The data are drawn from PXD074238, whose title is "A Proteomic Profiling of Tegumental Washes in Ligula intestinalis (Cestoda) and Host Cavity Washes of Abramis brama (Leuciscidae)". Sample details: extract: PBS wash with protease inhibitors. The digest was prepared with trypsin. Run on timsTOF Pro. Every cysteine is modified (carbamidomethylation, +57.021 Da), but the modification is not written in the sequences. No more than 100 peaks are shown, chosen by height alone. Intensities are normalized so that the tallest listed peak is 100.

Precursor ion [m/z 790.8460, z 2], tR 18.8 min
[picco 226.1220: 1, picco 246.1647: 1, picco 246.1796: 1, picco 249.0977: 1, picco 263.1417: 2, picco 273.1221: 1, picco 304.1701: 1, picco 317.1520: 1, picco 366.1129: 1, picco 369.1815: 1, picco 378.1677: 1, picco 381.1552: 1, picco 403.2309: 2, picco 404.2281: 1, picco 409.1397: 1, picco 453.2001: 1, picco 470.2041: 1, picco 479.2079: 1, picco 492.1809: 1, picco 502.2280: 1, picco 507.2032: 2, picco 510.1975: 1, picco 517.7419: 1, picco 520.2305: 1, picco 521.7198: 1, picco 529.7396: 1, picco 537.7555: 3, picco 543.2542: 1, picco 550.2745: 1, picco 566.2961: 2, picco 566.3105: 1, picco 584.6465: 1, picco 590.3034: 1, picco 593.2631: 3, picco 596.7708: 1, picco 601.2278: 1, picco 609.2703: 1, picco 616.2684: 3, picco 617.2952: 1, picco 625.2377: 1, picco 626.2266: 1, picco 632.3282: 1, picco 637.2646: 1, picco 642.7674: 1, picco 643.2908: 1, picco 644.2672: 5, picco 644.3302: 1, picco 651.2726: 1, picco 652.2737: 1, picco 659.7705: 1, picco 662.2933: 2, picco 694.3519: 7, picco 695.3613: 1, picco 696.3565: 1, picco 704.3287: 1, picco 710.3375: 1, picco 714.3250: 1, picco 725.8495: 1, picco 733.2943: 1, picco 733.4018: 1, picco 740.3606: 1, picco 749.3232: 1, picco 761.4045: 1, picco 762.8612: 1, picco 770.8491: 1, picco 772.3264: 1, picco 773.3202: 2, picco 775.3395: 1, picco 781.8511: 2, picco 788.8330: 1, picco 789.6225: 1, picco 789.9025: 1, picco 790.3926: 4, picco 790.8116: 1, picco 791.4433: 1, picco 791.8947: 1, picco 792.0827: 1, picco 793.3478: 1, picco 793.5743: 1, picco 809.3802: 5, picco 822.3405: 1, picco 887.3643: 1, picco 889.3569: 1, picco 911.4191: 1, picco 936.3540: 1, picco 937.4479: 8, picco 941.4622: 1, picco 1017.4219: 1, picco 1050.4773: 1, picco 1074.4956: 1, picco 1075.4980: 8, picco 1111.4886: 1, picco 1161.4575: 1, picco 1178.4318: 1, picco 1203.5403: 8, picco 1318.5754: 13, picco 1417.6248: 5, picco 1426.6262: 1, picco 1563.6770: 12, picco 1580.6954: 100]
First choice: YVDEHQNEYVER
Conf.: high, 99%
Modifications: none
Molecular formula: C68H97N19O25
Monoisotopic mass: 1579.6903 Da
Bond coverage: 8 of 11
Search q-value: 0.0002
Neutral mass: 1579.677 Da
Labelled peaks: 403.23 y3, 566.30 y4, 809.38 y6, 937.45 y7, 1074.50 y8, 537.76 y8(2+), 1203.54 y9, 1318.58 y10, 1417.62 y11, 263.14 b2, 378.17 b3, 507.20 b4, 644.27 b5, 772.33 b6, 593.26 y9-H2O(2+), 651.27 y10-NH3(2+), 1161.46 b9-NH3, 781.85 p-H2O(2+), 1580.70 p, 510.20 internal DEHQ